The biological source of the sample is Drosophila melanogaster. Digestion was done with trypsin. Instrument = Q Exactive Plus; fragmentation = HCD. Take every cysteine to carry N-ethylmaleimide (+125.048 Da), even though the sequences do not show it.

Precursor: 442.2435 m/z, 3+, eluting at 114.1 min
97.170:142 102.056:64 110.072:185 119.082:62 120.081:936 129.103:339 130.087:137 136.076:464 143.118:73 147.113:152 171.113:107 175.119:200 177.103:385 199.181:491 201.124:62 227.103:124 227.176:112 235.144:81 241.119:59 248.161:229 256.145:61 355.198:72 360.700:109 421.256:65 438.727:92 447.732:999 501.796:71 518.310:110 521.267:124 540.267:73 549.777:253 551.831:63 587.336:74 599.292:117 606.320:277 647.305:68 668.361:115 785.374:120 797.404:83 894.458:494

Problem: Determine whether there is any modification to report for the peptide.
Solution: No, none.

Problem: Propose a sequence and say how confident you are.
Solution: ILGFPEKYETK (very high)

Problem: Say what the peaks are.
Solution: 447.732 = y7²⁺ | 120.081 = F immonium | 894.458 = y7 | 199.181 = a2 | 136.076 = Y immonium | 129.103 = y1-H2O | 606.320 = y10²⁺ | 549.777 = y9²⁺ | 248.161 = y2 | 147.113 = y1 | 130.087 = y1-NH3 | 227.103 = int. PE | 521.267 = y8²⁺ | 668.361 = y5 | 227.176 = b2 | 171.113 = int. LG | 438.727 = y7-H2O²⁺ | 797.404 = y6 | 540.267 = y4 | 143.118 = int. LG-CO | 355.198 = int. PEK | 647.305 = int. PEKYE | 102.056 = E immonium